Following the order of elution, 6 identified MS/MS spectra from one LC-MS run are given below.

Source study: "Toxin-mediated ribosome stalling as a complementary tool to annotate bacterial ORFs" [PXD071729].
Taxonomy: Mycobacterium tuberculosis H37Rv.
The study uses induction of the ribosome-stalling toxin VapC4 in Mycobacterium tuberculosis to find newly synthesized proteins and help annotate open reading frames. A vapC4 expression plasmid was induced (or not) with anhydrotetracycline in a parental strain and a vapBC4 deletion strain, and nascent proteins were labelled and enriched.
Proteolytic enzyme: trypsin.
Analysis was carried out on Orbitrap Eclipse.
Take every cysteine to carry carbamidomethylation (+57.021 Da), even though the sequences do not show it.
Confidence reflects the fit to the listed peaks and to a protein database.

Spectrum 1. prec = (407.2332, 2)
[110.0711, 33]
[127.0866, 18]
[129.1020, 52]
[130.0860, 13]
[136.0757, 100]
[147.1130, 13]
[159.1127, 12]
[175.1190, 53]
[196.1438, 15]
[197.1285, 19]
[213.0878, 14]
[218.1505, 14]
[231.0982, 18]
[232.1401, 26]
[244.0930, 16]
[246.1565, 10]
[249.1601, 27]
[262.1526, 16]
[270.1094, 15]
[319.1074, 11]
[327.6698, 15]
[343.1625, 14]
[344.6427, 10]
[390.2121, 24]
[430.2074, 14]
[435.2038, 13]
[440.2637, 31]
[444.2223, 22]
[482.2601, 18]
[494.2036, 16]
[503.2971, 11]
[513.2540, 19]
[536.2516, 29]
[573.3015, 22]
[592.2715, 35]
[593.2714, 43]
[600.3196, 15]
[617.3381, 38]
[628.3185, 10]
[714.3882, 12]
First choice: VPNASVAR (0.99)
Intensity explained: 16%; Organism: Mycobacterium tuberculosis
Ion assignments:
ion	m/z
y1	175.1190
b2	197.1285
y2	246.1565
y5	503.2971
y6	617.3381
y7	714.3882

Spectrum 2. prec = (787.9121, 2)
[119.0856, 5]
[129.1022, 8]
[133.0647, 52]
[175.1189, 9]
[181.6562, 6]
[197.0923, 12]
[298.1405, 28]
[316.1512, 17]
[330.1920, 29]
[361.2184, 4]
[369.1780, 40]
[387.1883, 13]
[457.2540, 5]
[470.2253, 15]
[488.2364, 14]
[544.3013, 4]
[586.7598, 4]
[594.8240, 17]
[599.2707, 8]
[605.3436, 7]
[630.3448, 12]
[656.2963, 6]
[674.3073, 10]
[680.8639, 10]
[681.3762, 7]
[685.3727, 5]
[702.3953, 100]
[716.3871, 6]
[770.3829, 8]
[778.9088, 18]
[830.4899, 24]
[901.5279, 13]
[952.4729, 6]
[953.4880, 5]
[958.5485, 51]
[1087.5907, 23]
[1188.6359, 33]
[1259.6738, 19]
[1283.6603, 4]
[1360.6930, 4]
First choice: [Acetyl]-TATATEGAKPPFVSR (0.99)
Intensity explained: 79%; Organism: Mycobacterium tuberculosis
Ion assignments:
ion	m/z
y1	175.1189
b2-H2O	197.0923
b3-H2O	298.1405
b3	316.1512
y3	361.2184
b4-H2O	369.1780
b4	387.1883
b5-H2O	470.2253
b5	488.2364
y10++	544.3013
y11++	594.8240
b6-H2O	599.2707
y5	605.3436
y12++	630.3448
b7-H2O	656.2963
b7	674.3073
y13++	680.8639
y6-NH3	685.3727
y6	702.3953
y14++	716.3871
precursor-H2O++	778.9088
y7	830.4899
y8	901.5279
b10-H2O	952.4729
y9	958.5485
y10	1087.5907
y11	1188.6359
y12	1259.6738

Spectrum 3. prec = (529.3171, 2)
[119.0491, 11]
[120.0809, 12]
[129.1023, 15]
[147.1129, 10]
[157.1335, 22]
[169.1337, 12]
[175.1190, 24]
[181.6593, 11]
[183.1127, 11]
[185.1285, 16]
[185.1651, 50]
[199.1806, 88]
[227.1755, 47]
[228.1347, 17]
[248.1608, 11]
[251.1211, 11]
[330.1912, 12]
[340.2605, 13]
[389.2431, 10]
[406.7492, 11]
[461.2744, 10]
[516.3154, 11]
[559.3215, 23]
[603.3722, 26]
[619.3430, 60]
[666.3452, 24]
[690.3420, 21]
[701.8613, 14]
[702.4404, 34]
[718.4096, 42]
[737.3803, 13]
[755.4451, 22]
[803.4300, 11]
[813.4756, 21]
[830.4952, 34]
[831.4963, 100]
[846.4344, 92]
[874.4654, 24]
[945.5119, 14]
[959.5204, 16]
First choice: AGVQVTLLEK (0.99)
Intensity explained: 17%; Organism: Mycobacterium tuberculosis
Ion assignments:
ion	m/z
y1-H2O	129.1023
y1	147.1129
b3	228.1347
y3	389.2431
y7-H2O++	406.7492
y5	603.3722
y6	702.4404
y7-NH3	813.4756
y7	830.4952
Likely interfering peptide: LILVSAGGVTK, charge 2, m/z 529.34; its peaks: b2 227.1755, y2 248.1608, b3 340.2605, y5 461.2744, y7 619.3430, y8 718.4096, y9 831.4963

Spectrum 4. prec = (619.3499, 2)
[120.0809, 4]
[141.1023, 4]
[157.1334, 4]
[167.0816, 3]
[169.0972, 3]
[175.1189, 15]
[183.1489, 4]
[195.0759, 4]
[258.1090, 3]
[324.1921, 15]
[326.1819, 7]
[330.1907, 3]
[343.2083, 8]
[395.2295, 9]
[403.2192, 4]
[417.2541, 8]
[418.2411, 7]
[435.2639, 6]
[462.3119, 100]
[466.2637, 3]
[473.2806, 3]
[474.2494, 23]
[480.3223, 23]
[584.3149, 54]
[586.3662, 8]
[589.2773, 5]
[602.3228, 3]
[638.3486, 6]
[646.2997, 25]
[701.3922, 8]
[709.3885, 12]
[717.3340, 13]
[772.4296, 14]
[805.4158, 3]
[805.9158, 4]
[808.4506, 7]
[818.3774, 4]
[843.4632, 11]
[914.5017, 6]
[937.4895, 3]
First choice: [Gln->pyro-Glu]-QIVAAADLQAVR (0.99)
Intensity explained: 21%; Organism: Mycobacterium tuberculosis
Ion assignments:
ion	m/z
y1	175.1189
int(AAD)	258.1090
b3	324.1921
b4	395.2295
b5	466.2637
y4	473.2806
y5	586.3662
y6	701.3922
y7	772.4296
y8	843.4632
y9	914.5017
Likely interfering peptide: APIGLGEAVETTAGDMPAR, charge 3, m/z 619.31; its peaks: b2 169.0972, y3 343.2083, y4 474.2494, y5 589.2773, b7 638.3486, y6 646.2997, b8 709.3885, y7 717.3340, b9 808.4506, y8 818.3774

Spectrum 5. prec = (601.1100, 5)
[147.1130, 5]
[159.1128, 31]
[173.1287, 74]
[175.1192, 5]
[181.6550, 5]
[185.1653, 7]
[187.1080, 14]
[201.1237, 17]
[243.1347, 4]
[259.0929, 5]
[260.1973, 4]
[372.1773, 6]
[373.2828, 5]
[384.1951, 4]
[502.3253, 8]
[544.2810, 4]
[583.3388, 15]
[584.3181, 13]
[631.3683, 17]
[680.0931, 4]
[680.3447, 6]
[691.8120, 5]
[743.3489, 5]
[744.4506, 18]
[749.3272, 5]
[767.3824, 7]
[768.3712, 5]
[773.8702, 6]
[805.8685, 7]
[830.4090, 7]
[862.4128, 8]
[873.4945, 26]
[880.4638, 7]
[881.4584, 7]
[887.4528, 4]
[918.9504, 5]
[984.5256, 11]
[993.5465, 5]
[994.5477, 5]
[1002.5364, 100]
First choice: SVVPVRDQNGLLILDHDEHM[Oxidation]RPDTTK (0.90)
Intensity explained: 19%; Organism: Mycobacterium tuberculosis
Ion assignments:
ion	m/z
y1	147.1130
a2	159.1128
b2	187.1080
y11++	691.8120
y12++	749.3272
y13-CH4SO++	773.8702
y13++	805.8685
y14-CH4SO++	830.4090
y14++	862.4128
y15++	918.9504
Likely interfering peptide: SIEELEELLK, charge 2, m/z 601.83; its peaks: b2 201.1237, y2 260.1973, y3 373.2828, y4 502.3253, y5 631.3683, y6 744.4506, y7 873.4945, y8 1002.5364

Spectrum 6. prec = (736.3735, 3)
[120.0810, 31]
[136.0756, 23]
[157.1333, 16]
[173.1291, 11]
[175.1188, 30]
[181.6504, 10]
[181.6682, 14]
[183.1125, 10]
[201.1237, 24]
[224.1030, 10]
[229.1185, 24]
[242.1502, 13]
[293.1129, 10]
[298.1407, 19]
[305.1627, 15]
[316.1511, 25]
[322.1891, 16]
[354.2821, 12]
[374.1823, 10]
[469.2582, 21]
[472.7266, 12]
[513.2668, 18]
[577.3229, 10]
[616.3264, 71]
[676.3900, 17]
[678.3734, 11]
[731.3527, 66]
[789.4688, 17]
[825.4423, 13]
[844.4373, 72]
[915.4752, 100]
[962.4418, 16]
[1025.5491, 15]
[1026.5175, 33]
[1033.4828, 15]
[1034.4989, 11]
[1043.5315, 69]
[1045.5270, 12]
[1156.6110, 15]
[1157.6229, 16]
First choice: IDSLYEGTTAIQALDFFFR (0.99)
Intensity explained: 74%; Organism: Mycobacterium tuberculosis
Ion assignments:
ion	m/z
imm. F	120.0810
imm. Y	136.0756
y1	175.1188
a2	201.1237
b2	229.1185
int(IQ)	242.1502
int(YE)	293.1129
b3-H2O	298.1407
y2-NH3	305.1627
b3	316.1511
y2	322.1891
y3	469.2582
y8-H2O++	513.2668
y4	616.3264
y5	731.3527
y6	844.4373
y7	915.4752
b9-H2O	962.4418
b10-H2O	1033.4828
y8	1043.5315
y9	1156.6110
y9 13C	1157.6229